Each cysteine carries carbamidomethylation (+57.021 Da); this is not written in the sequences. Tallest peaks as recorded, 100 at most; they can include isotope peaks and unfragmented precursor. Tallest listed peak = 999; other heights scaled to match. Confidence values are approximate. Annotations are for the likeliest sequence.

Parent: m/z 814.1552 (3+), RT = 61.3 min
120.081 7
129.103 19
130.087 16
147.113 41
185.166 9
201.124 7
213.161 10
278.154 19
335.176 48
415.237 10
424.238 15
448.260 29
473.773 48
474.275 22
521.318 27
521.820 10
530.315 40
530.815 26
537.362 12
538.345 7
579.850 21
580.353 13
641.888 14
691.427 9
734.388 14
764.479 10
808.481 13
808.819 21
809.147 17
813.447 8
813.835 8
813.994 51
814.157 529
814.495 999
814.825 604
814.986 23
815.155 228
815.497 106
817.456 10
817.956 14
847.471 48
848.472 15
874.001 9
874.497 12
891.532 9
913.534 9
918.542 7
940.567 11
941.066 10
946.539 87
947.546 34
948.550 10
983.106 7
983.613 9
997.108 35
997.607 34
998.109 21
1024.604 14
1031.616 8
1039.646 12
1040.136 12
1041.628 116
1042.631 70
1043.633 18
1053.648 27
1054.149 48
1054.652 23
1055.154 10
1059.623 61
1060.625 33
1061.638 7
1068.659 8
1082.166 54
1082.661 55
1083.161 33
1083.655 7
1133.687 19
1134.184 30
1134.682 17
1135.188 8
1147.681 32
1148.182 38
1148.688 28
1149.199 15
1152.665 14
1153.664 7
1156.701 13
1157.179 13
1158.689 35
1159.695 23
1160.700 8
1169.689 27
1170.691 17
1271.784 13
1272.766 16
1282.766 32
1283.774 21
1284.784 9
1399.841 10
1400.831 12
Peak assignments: y1 +K 147.113, y2 +M 278.154, y3 +G 335.176, y4 +L 448.260, y9 1041.628, y9++ 521.318, y10 +Q 1169.689, y11 +L 1282.766, y11++ 641.888, y12++ +V 691.427, b6 734.388, b7 +L 847.471, b7++ 424.238, b8 +V 946.539, b8++ 473.773, b9 +L 1059.623, b9++ 530.315, b10 +V 1158.689, b10++ 579.850, b11 +L 1271.784, b12 +Q 1399.841, b16++ 940.567, b17++ +L 997.108, b18++ +L 1053.648, b19++ +G 1082.166, b20++ +M 1147.681, y1-H2O 129.103, y1-NH3 130.087, y9-NH3 1024.604, y10-NH3 1152.665, b7-H2O++ 415.237, a8 918.542, p-NH3+++ 808.481, p+++ 814.157, int. LV-CO 185.166, int. LV 213.161, b8++ M+1 474.275, y9++ M+1 521.820, b9++ M+1 530.815, b10++ M+1 580.353, p-NH3+++ M+1 808.819, p-NH3+++ M+2 809.147, p+++ M+1 814.495, p+++ M+2 814.825, p+++ M+3 815.155, b7 M+1 848.472, b16++ M+1 941.066, b8 M+1 947.546, b8 M+2 948.550, b17++ M+1 997.607, b17++ M+2 998.109, y9 M+1 1042.631, y9 M+2 1043.633, b18++ M+1 1054.149, b18++ M+2 1054.652, b18++ M+3 1055.154, b9 M+1 1060.625, b19++ M+1 1082.661, b19++ M+2 1083.161, b19++ M+3 1083.655, b20++ M+1 1148.182, b20++ M+2 1148.688, b20++ M+3 1149.199, y10-NH3 M+1 1153.664, b10 M+1 1159.695, b10 M+2 1160.700, y10 M+1 1170.691, y11 M+1 1283.774, y11 M+2 1284.784
Potential peptides: {"[Acetyl]-ASRLYTLVLVLQPQRVLLGMK": "firm"}
Mods: acetylation on the N-terminus
Chemical formula: C112H194N30O28S
Calculated monoisotopic mass: 2439.4400 Da
Cleavages seen: 12 of 20
Protein match: Oxidized purine nucleoside triphosphate hydrolase (NUDT1, P36639)

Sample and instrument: This sample is of Homo sapiens origin. MS2 fragmentation method: HCD.